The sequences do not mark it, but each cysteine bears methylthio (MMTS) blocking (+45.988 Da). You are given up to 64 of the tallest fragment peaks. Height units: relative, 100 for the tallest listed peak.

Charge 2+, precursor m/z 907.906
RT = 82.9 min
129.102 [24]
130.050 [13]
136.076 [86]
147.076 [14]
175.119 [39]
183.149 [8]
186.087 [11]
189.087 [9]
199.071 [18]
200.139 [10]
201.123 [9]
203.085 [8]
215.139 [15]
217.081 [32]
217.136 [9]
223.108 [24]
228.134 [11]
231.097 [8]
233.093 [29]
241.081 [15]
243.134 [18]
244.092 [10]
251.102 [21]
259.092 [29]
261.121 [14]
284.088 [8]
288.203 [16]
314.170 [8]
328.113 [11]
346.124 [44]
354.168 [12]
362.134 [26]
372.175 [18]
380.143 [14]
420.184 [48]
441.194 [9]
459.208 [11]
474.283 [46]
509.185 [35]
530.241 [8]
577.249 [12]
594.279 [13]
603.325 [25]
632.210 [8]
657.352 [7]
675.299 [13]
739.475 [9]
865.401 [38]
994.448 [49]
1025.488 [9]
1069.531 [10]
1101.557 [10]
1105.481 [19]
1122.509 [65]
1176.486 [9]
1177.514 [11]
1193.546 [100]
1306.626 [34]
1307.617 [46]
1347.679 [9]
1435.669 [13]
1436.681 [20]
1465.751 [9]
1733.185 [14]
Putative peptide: YSEELAQECLEWIR 0.99
Formula: C79H119N19O26S2; Calculated mass: 1813.8015 Da; Matched intensity: 71%; Cleavages seen: 11 of 13; Organism: Diaphorina citri; Precursor neutral mass: 1813.797 Da; Order taken from the database: Y1-S2, C9-L10
Peaks accounted for:
129.102 [24] (?)
130.050 [13] (?)
136.076 [86] (imm Y)
147.076 [14] (?)
175.119 [39] (y1)
183.149 [8] (?)
186.087 [11] (?)
189.087 [9] (internal SE-CO)
199.071 [18] (internal SE-H2O)
200.139 [10] (?)
201.123 [9] (?)
203.085 [8] (?)
215.139 [15] (internal EL-CO)
217.081 [32] (internal SE)
217.136 [9] (?)
223.108 [24] (a2)
228.134 [11] (?)
231.097 [8] (internal EE-CO)
233.093 [29] (b2-H2O)
241.081 [15] (internal EE-H2O)
243.134 [18] (internal EL)
244.092 [10] (?)
251.102 [21] (b2)
259.092 [29] (internal EE)
261.121 [14] (?)
284.088 [8] (?)
288.203 [16] (y2)
314.170 [8] (internal ELA)
328.113 [11] (internal SEE-H2O)
346.124 [44] (internal SEE)
354.168 [12] (internal EEL-H2O)
362.134 [26] (b3-H2O)
372.175 [18] (internal EEL)
380.143 [14] (b3)
420.184 [48] (?)
441.194 [9] (?)
459.208 [11] (internal SEEL)
474.283 [46] (y3)
509.185 [35] (b4)
530.241 [8] (?)
577.249 [12] (?)
594.279 [13] (?)
603.325 [25] (y4)
632.210 [8] (?)
657.352 [7] (?)
675.299 [13] (b6-H2O)
739.475 [9] (?)
865.401 [38] (y6)
994.448 [49] (y7)
1025.488 [9] (?)
1069.531 [10] (?)
1101.557 [10] (?)
1105.481 [19] (y8-NH3)
1122.509 [65] (y8)
1176.486 [9] (?)
1177.514 [11] (?)
1193.546 [100] (y9)
1306.626 [34] (y10)
1307.617 [46] (?)
1347.679 [9] (?)
1435.669 [13] (y11)
1436.681 [20] (y11 iso1)
1465.751 [9] (?)
1733.185 [14] (?)

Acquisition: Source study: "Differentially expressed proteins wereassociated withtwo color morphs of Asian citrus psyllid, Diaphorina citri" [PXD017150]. Derived from Diaphorina citri. enzyme=trypsin. Note that the instrument was Q Exactive.